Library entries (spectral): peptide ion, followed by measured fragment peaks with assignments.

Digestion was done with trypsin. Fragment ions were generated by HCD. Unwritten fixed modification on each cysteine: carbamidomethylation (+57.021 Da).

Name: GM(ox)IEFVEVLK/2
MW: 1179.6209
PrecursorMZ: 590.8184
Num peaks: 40
141.0655 12 b2-64
147.1125 39 y1
159.0914 8
175.1192 9
185.1649 13
188.0377 71
201.1227 22 int(VE-28)
205.0643 100 b2
215.1397 9 int(IE-28)
219.1496 42 int(FV-28)
229.1182 28 int(VE)
233.1306 7
243.0966 8
243.1342 25 int(IE)
247.1442 29 int(FV)
260.1971 23 y2
315.2024 22
328.1885 8 int(VEV)
353.1409 7
359.2661 10 y3
376.1873 12 int(EFV)
487.2204 7
488.3076 21 y4
505.2310 24 int(EFVE)
558.8182 11 parent-64^2
587.3780 30 y5
604.2994 10
618.3144 7
716.3673 7
722.3410 26
734.4466 36 y6
777.4055 7
821.4086 23
834.4352 10
835.4238 7
845.4818 11 y7-18
863.4843 66 y7
934.4973 28
976.5779 54 y8
1116.6417 7
Est. probability: 99%

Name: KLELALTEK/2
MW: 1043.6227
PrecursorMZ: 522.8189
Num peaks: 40
147.1124 26 y1
157.0600 7
175.1190 22
185.0555 7
197.1646 20
198.0866 7
202.0822 30
215.1393 8 int(LT)
216.0974 7
225.1591 7 b2-17
242.1851 9 b2
243.1343 7 int(LE)
258.1449 17 y2-18
274.1874 45
276.1554 15 y2
302.0591 5
314.1703 5 int(ELA)
353.2180 5 b3-18
356.2205 6 int(LEL)
377.2020 34 y3
382.1341 7
400.1465 7
403.2288 42
427.2548 8 int(LELA)
490.2879 18 y4
510.2870 6
514.3066 25 parent-17^2
516.3134 100
528.3073 7
538.3273 5 b5-17
561.3259 21 y5
629.3972 51
674.4041 27 y6
743.4421 53
785.4421 17 y7-18
803.4515 83 y7
844.4885 55
898.5330 5 b8
916.5327 77 y8
969.5079 7
Est. probability: 99%

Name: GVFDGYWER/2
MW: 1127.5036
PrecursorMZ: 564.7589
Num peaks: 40
157.0971 13 b2
159.0915 7 imm. W
173.1284 2
175.1192 24 y1
201.1235 1
217.0976 7
235.1075 11 int(FD-28)
244.1671 1
259.1451 2
263.1030 14 int(FD)
269.1238 1
276.0502 2
286.1505 1 y2-18
287.1367 2 y2-17
290.1429 2
293.0777 3
304.1625 7 b3
316.1289 3 int(WE)
320.1239 3 int(FDG)
336.1180 1 int(DGY)
437.1814 2
438.1825 2
455.1948 2
456.1866 4
473.2177 7 y3-17
490.2408 23 y3
556.2559 2
653.3080 8 y4
679.3497 2
710.3257 100 y5
722.2975 2
807.3440 6 b7-18
808.3445 7
825.3528 71 b7
835.4310 9
839.2368 2
910.4257 2
954.4286 2
972.4197 55 y7
1053.8694 2
Est. probability: 99%

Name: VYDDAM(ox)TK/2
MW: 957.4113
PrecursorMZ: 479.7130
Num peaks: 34
147.1120 28 y1
152.8854 7
193.0543 9
199.1065 13
202.2665 12
215.1372 17
234.0887 10
235.1432 95 a2
243.1333 12
248.1599 11 y2
258.4668 12
262.7858 10
300.5159 11
302.0967 18 int(DDA)
362.9458 20
378.4497 13
412.6722 21
420.2571 47
423.6641 14
447.7224 24
456.9281 16
462.2807 18
466.2312 19 y4
471.7405 20
581.2570 20 y5
632.2873 78 y6-64
659.2416 14
696.2838 82 y6
718.3528 21
795.3489 67 y7-64
824.3412 100
847.4025 18
859.3572 47
860.3456 25
Est. probability: 99%

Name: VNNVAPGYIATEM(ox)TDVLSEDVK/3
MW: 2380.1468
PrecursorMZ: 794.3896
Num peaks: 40
147.1122 22 y1
186.1238 11 a2
214.1185 67 b2
229.0929 27 int(NN)
246.1806 40 y2
272.1712 61
284.1391 10
311.1358 10 b3-17
318.1454 51 int(PGY)
328.1608 100 b3
332.1090 10 int(SED)
361.2004 9
365.1837 9
389.1828 10 int(APGY)
399.1990 30 int(NNVA)
403.2343 21
427.2306 23 b4
431.2315 21 int(PGYI)
453.2448 9
481.2375 10 b5-17
490.2511 9 y4
498.2702 24 b5
502.2661 28 int(PGYIA)
577.2831 65 y5
690.3661 59 y6
789.4388 24 y7
798.3812 10 b8-17
815.4065 25 b8
833.4666 48
904.4708 58 y8
942.4488 19 y17^2
975.5413 30
1005.5021 47 y9
1089.5459 10
1103.5963 30
1152.5463 25 y10
1232.6399 10
1281.5814 19 y11
1318.6399 21 y12-64
1453.6473 33
Est. probability: 99%

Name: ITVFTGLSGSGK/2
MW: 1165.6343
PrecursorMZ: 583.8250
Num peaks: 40
142.1222 8
147.1127 25 y1
173.1284 21 int(TV-28)
183.1492 20
187.1440 40 a2
197.1283 56 b2-18
200.1386 6
201.1229 17 int(TV)
204.1337 6 y2
211.1439 5
215.1386 69 b2
218.1496 43
219.1498 17 int(VF-28)
225.1227 5
243.0952 39
243.1341 27
247.1432 7 int(VF)
249.1238 6 int(FT)
291.1664 7 y3
296.1969 43 b3-18
342.1629 93
342.1982 5
348.1885 23 y4
366.1648 36
435.2187 46 y5
548.3067 5 y6
605.3237 46 y7
706.3717 83 y8
716.3538 5
810.3440 5
835.4230 11 y9-18
853.4398 100 y9
893.4132 29
894.4280 6
934.5177 5
952.5092 49 y10
957.4185 15
1006.5079 6
1053.5569 19 y11
1054.5542 23 y11 iso1
Est. probability: 99%